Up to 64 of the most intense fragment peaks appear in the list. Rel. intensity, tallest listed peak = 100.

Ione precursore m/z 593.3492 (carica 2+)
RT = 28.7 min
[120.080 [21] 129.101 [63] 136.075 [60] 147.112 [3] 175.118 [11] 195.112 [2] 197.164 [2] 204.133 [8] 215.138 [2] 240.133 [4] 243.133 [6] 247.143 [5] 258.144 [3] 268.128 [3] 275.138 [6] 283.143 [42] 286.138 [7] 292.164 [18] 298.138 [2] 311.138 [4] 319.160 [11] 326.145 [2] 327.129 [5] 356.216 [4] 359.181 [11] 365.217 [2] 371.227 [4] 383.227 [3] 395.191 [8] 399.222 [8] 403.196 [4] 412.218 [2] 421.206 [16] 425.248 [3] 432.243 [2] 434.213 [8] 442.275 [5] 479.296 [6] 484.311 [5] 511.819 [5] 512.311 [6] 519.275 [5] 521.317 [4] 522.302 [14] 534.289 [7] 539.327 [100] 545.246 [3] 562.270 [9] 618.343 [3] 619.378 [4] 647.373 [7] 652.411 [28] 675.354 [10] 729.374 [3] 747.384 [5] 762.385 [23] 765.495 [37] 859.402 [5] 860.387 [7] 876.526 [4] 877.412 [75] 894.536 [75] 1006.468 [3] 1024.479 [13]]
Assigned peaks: imm(Y) = 136.075, y1 = 175.118, internal-PP = 195.112, internal-EL-CO = 215.138, internal-KE-H2O = 240.133, internal-EL = 243.133, internal-KE = 258.144, b2-NH3 = 275.138, b2 = 292.164, internal-ELL = 356.216, internal-LPPG = 365.217, internal-KEL = 371.227, b3-H2O = 403.196, b3 = 421.206, y4-NH3 = 425.248, y4 = 442.275, internal-KELL = 484.311, y9(2+) = 511.819, y5-NH3 = 522.302, b4 = 534.289, y5 = 539.327, a5 = 619.378, b5 = 647.373, y6 = 652.411, y7 = 765.495, y8-H2O = 876.526, y8 = 894.536
Suggested sequence: YKELLPPGIR (confident)
PTMs: none | Theoretical neutral mass: 1184.6917 Da | Backbone bonds with an ion: 7 of 9 | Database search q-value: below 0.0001 | From protein: N-acetyltransferase domain-containing protein (Fjoh_0103, A5FNS4) | Position in protein: 93-102 | Species: Flavobacterium johnsoniae | Stretches of unproven order: P7-I9

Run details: The material is from Flavobacterium johnsoniae UW101. Sample conditions: strain: UW101; material: soluble fraction; extract: SDS-PAGE gel bands, trypsin digest. Enzyme: trypsin. What were the spectra measured on? Orbitrap Fusion Lumos.